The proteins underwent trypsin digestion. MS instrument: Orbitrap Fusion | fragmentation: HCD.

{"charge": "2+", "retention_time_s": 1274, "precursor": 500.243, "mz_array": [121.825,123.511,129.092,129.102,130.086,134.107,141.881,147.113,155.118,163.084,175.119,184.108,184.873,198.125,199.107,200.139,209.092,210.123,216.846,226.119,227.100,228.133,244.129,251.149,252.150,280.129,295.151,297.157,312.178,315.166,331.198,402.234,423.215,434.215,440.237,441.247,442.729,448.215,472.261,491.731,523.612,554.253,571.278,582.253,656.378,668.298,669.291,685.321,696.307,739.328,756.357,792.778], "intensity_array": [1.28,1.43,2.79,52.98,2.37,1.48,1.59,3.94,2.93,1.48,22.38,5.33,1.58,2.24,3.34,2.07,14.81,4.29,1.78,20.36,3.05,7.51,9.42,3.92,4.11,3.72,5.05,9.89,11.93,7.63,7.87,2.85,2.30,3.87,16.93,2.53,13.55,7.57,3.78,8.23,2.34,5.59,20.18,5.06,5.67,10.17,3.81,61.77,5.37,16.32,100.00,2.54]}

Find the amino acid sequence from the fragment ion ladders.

The precursor at m/z 500.243, charge 2+, has a neutral mass of 998.471 Da.

y series, read from the C-terminus, starting from water plus a proton (19.018):
y1 175.119: +156.101 = R
y2 312.178: +137.059 = H
y3 440.237: +128.059 = Q
y4 571.278: +131.041 = M
y5 685.321: +114.043 = N
y6 756.357: +71.036 = A
Last y -> MH+ (whole peptide): 243.12 = a gap that could be D + K, or R + S

Series: b; read from: N-terminus; start: a proton (1.007):
b2 244.129: +243.122 = a gap that could be D + K, or R + S
b3 315.166: +71.037 = A

Result: [gap 243.122]ANMQHR, incomplete where a mass is shown.

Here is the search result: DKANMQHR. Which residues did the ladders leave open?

- DK: calculated 243.122, observed 243.122
The whole peptide comes to 998.472 Da, against 998.471 measured.

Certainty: 99%
Peak identities: {"y(1)": 175.119, "y(2)": 312.178, "y(3)": 440.237, "y(4)": 571.278, "y(5)": 685.321, "y(6)": 756.357, "y(7) 2+": 442.729, "b(2)": 244.129, "b(3)": 315.166, "y(2)-NH3": 295.151, "y(4)-NH3": 554.253, "y(5)-NH3": 668.298, "y(6)-NH3": 739.328, "y(7)-NH3 2+": 434.215, "b(2)-H2O": 226.119, "b(2)-NH3": 227.100, "b(3)-H2O": 297.157, "parent-NH3 2+": 491.731, "KA internal": 200.139}